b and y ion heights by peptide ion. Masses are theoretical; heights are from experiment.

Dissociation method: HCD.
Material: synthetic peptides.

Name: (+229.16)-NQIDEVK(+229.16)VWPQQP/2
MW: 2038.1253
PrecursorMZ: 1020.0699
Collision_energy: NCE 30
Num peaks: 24
116.0706 10 y1
244.1292 70 y2
344.2131 70 b1
372.1878 20 y3
469.2405 380 y4
472.2717 90 b2
585.3558 60 b3
643.3795 190 b7^2
655.3198 160 y5
692.9136 380 b8^2
700.3827 210 b4
785.9533 999 b9^2
829.4253 80 b5
834.4797 60 b10^2
898.5090 500 b11^2
928.4937 90 b6
962.5383 909 b12^2
1111.6461 40 y7
1210.7146 20 y8
1285.7516 100 b7
1339.7572 40 y9
1384.8201 210 b8
1454.7841 20 y10
1570.8993 190 b9

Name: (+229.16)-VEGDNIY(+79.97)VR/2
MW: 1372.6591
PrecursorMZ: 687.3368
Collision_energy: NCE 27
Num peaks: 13
175.1190 679 y1
274.1874 90 y2
329.2386 509 b1
458.2812 440 b2
517.2170 90 y3
630.3297 999 b4
744.3440 949 y5
857.4566 170 b6
859.3710 30 y6
916.3924 230 y7
1045.4351 170 y8
1100.4863 120 b7
1199.5547 210 b8

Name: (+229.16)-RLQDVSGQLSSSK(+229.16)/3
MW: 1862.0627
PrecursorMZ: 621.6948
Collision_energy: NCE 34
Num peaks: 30
193.6393 20 b1^2
250.1813 10 b2^2
275.6735 20 y3^2
314.2106 40 b3^2
319.1895 10 y4^2
371.7241 789 b4^2
376.2757 220 y1
386.2713 30 b1
421.2583 90 b5^2
463.3078 380 y2
464.7743 100 b6^2
493.2850 130 b7^2
499.3554 20 b2
550.3398 589 y3
557.3143 959 b8^2
613.8564 350 b9^2
627.4139 20 b3
637.3718 999 y4
657.3724 140 b10^2
700.8884 30 b11^2
742.4409 70 b4
750.4559 220 y5
841.5093 30 b5
878.5145 20 y6
928.5413 20 b6
935.5359 30 y7
985.5628 50 b7
1022.5679 30 y8
1113.6213 90 b8
1121.6364 30 y9

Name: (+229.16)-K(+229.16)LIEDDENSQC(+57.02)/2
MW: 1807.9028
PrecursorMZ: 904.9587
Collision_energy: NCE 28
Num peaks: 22
179.0485 180 y1
307.1071 130 y2
394.1391 100 y3
508.1820 50 y4
529.3365 440 b5^2
586.8500 579 b6^2
587.4281 70 b1
637.2246 30 y5
651.3713 220 b7^2
700.5121 70 b2
708.3928 370 b8^2
751.9088 509 b9^2
752.2516 30 y6
813.5963 120 b3
815.9380 999 b10^2
942.6389 80 b4
1057.6658 130 b5
1172.6927 120 b6
1301.7354 70 b7
1415.7782 90 b8
1502.8103 50 b9
1630.8689 20 b10

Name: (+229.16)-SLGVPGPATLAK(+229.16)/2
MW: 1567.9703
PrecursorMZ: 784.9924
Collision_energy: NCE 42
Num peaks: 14
317.2022 330 b1
376.2757 240 y1
430.2863 210 b2
447.3128 230 y2
487.3078 999 b3
492.3080 10 y8^2
560.3969 120 y3
586.3762 280 b4
661.4446 100 y4
732.4817 30 y5
740.4504 40 b6
829.5345 80 y6
886.5559 60 y7
983.6087 200 y8

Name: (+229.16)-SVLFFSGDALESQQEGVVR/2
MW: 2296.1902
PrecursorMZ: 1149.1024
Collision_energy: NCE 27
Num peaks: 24
175.1190 460 y1
274.1874 120 y2
317.2022 240 b1
416.2707 749 b2
430.2773 450 y4
529.3547 979 b3
559.3198 100 y5
676.4232 909 b4
823.4915 500 b5
902.4690 480 y8
910.5236 350 b6
1031.5116 290 y9
1082.5720 999 b8
1144.5957 140 y10
1153.6091 230 b9
1215.6328 809 y11
1266.6931 180 b10
1330.6598 100 y12
1387.6812 120 y13
1395.7357 220 b11
1474.7133 290 y14
1621.7816 190 y15
1768.8501 240 y16
1867.9275 90 b15

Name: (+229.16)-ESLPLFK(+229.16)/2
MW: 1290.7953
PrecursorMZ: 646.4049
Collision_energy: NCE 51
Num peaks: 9
359.2128 949 b1
376.2757 330 y1
446.2448 999 b2
523.3442 240 y2
559.3289 260 b3
636.4282 70 y3
656.3817 50 b4
733.4810 90 y4
769.4657 20 b5

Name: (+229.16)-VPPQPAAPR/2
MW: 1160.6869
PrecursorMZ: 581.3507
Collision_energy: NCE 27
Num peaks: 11
175.1190 20 y1
272.1717 20 y2
329.2386 999 b1
368.7086 10 y7^2
417.2350 420 y8^2
426.2914 10 b2
511.2987 20 y5
651.4027 30 b4
736.4100 20 y7
833.4628 659 y8
890.5297 30 b7

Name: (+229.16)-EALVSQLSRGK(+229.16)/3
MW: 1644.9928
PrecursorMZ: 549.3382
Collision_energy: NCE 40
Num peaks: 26
295.2028 33 y3^2
338.7188 49 y4^2
359.2128 337 b1
376.2757 168 y1
395.2608 43 y5^2
430.2499 326 b2
433.2972 543 y2
459.2901 43 y6^2
502.8062 76 y7^2
543.3340 999 b3
552.3403 125 y8^2
607.3588 92 b9^2
608.8824 114 y9^2
635.8694 27 b10^2
642.4024 337 b4
644.4009 326 y10^2
676.4304 33 y4
729.4344 157 b5
789.5144 22 y5
857.4930 114 b6
917.5730 11 y6
970.5771 27 b7
1004.6050 65 y7
1057.6091 11 b8
1103.6735 38 y8
1216.7574 5 y9

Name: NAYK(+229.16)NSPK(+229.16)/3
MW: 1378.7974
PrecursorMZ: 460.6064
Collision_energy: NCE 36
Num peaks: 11
186.0873 170 b2
237.1679 130 y2^2
349.1506 80 b3
353.7079 20 b4^2
376.2757 400 y1
473.3285 999 y2
516.3343 270 y5^2
560.3605 90 y3
597.8660 220 y6^2
674.4034 150 y4
706.4086 50 b4

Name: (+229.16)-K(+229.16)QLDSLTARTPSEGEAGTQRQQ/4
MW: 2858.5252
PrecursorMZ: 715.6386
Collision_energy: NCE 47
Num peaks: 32
147.0764 200 y1
275.1350 50 y2
294.2177 220 b1^2
358.2470 340 b2^2
414.7890 90 b3^2
431.2361 170 y3
472.3025 999 b4^2
491.3047 30 b9^3
515.8185 529 b5^2
559.2947 60 y4
572.3605 280 b6^2
586.3489 30 b12^3
587.4281 200 b1
622.8843 250 b7^2
629.3631 30 b13^3
648.3702 60 b14^3
658.4030 90 b8^2
660.3423 110 y5
691.3845 70 b15^3
715.0635 40 b16^3
715.4867 30 b2
717.3638 160 y6
788.4009 220 y7
808.3928 30 y15^2
917.4435 40 y8
943.5977 90 b4
958.9747 90 y18^2
974.4650 210 y9
1036.5730 50 b15^2
1103.5076 70 y10
1190.5397 40 y11
1287.5924 170 y12

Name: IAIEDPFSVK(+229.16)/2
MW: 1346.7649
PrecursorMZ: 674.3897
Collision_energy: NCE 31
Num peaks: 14
185.1284 300 b2
298.2125 90 b3
376.2757 270 y1
403.7523 200 y5^2
427.2551 40 b4
461.2658 60 y6^2
475.3441 160 y2
542.2820 100 b5
562.3762 290 y3
709.4446 120 y4
806.4974 999 y5
921.5243 290 y6
1050.5669 220 y7
1163.6510 60 y8

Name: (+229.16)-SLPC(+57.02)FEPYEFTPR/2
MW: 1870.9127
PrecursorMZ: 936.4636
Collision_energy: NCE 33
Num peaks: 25
175.1190 40 y1
272.1717 150 y2
317.2022 789 b1
373.2194 50 y3
430.2863 999 b2
520.2878 250 y4
527.3391 20 b3
649.3304 30 y5
687.3697 100 b4
721.8241 60 y11^2
778.3661 30 y12^2
812.3937 20 y6
834.4381 100 b5
909.4465 569 y7
963.4807 490 b6
1038.4891 90 y8
1060.5334 20 b7
1185.5575 90 y9
1223.5968 40 b8
1345.5881 90 y10
1352.6394 110 b9
1442.6409 699 y11
1499.7078 30 b10
1555.7250 50 y12
1600.7555 20 b11